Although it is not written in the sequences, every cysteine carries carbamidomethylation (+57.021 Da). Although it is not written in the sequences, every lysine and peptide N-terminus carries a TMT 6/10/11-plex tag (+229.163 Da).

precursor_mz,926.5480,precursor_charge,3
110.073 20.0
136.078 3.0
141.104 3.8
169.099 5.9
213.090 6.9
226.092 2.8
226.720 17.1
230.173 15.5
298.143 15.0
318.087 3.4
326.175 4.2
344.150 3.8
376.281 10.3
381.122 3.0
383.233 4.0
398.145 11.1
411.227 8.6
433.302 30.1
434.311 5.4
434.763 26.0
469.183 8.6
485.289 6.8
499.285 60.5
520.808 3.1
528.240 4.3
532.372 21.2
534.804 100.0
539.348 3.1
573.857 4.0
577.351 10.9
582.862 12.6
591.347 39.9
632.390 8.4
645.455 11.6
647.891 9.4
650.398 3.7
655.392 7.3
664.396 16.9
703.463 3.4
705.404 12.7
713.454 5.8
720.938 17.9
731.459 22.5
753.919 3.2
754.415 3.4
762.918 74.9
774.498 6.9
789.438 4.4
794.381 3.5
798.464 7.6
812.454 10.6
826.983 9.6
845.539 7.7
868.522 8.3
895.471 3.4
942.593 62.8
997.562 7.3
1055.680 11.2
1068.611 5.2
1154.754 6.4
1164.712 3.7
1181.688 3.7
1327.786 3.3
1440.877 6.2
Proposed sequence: TLTSVHEAILDDVVLPAEIVGK (confident)
Theoretical neutral mass: 2776.5992 Da
Intensity explained: 77%
Bond coverage: 18 of 21
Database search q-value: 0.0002
Protein: Small ribosomal subunit protein eS7z (RPS7A, Q9C514)
Taxon: Arabidopsis thaliana
Marked peaks:
110.073 20.0 = immonium H
136.078 3.0 = unassigned
141.104 3.8 = PA-28 internal
169.099 5.9 = PA internal
213.090 6.9 = unassigned
226.092 2.8 = unassigned
226.720 17.1 = unassigned
230.173 15.5 = tag ion
298.143 15.0 = PAE internal
318.087 3.4 = unassigned
326.175 4.2 = unassigned
344.150 3.8 = LDD internal
376.281 10.3 = y1
381.122 3.0 = unassigned
383.233 4.0 = unassigned
398.145 11.1 = unassigned
411.227 8.6 = LPAE internal
433.302 30.1 = y2
434.311 5.4 = y2 isotope
434.763 26.0 = b6^2
469.183 8.6 = unassigned
485.289 6.8 = unassigned
499.285 60.5 = b7^2
520.808 3.1 = unassigned
528.240 4.3 = unassigned
532.372 21.2 = y3
534.804 100.0 = b8^2
539.348 3.1 = unassigned
573.857 4.0 = unassigned
577.351 10.9 = unassigned
582.862 12.6 = unassigned
591.347 39.9 = b9^2
632.390 8.4 = b4
645.455 11.6 = y4
647.891 9.4 = b10^2
650.398 3.7 = unassigned
655.392 7.3 = unassigned
664.396 16.9 = unassigned
703.463 3.4 = a5
705.404 12.7 = b11^2
713.454 5.8 = b5-18
720.938 17.9 = unassigned
731.459 22.5 = b5
753.919 3.2 = b12-18^2
754.415 3.4 = b12-18^2 isotope
762.918 74.9 = b12^2
774.498 6.9 = y5
789.438 4.4 = unassigned
794.381 3.5 = unassigned
798.464 7.6 = unassigned
812.454 10.6 = b13^2
826.983 9.6 = unassigned
845.539 7.7 = y6
868.522 8.3 = b6
895.471 3.4 = unassigned
942.593 62.8 = y7
997.562 7.3 = b7
1055.680 11.2 = y8
1068.611 5.2 = b8
1154.754 6.4 = y9
1164.712 3.7 = unassigned
1181.688 3.7 = b9
1327.786 3.3 = unassigned
1440.877 6.2 = unassigned

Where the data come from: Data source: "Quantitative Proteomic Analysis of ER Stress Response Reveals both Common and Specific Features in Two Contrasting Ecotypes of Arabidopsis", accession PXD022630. The material is from Arabidopsis thaliana. Sample conditions: material: whole seedlings. Cleavage enzyme: trypsin. For these measurements the instrument was Q Exactive and fragmentation was done by HCD.